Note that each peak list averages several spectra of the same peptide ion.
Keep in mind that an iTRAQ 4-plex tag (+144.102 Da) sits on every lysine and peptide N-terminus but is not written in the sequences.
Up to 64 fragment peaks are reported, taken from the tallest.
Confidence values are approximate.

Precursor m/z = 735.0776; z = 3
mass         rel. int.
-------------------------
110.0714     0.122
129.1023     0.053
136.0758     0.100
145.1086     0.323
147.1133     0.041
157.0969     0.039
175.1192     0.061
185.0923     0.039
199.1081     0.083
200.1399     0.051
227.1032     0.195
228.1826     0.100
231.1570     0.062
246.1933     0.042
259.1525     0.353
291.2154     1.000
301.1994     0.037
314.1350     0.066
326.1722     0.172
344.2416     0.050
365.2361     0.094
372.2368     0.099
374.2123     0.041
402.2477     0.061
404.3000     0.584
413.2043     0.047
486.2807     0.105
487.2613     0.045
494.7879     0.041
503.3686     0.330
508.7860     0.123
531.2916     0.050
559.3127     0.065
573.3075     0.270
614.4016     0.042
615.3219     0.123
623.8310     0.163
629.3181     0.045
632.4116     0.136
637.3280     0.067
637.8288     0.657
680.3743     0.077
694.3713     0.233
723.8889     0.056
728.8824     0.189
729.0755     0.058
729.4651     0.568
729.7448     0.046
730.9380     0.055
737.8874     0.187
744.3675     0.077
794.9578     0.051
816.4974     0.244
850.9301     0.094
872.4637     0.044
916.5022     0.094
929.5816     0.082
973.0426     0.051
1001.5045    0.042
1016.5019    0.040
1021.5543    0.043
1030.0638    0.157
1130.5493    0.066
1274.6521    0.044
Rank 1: NINEEKEELSPEVIK [confident, 99%]
PTMs: only the fixed ones | Calculated monoisotopic mass: 2202.2109 Da | Explained intensity: 81% | Residues the ladder does not order: none
Peak annotations: intact tag 145.11 | SP-CO internal 157.10 | SP internal 185.09 | PE-CO internal 199.11 | PE internal 227.10 | a1 231.16 | b1 259.15 | y1 291.22 | SPE internal 314.14 | PEV internal 326.17 | a2 344.24 | y5++ 365.24 | b2 372.24 | EK internal 402.25 | y2 404.30 | SPEV internal 413.20 | b3 486.28 | y3 503.37 | b6++ 508.79 | EEK internal 531.29 | b7++ 573.31 | y4-H2O 614.40 | b4 615.32 | b8-NH3++ 629.32 | y4 632.41 | b8++ 637.83 | b9++ 694.37 | b10-H2O++ 728.88 | precursor-H2O+++ 729.08 | y5 729.47 | b10++ 737.89 | b5 744.37 | y11++ 794.96 | y6 816.50 | b12++ 850.93 | y13++ 916.50 | y7 929.58 | y14++ 973.04 | b8 1274.65

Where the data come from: The sample derives from Plasmodium falciparum. The experiment used HCD for fragmentation.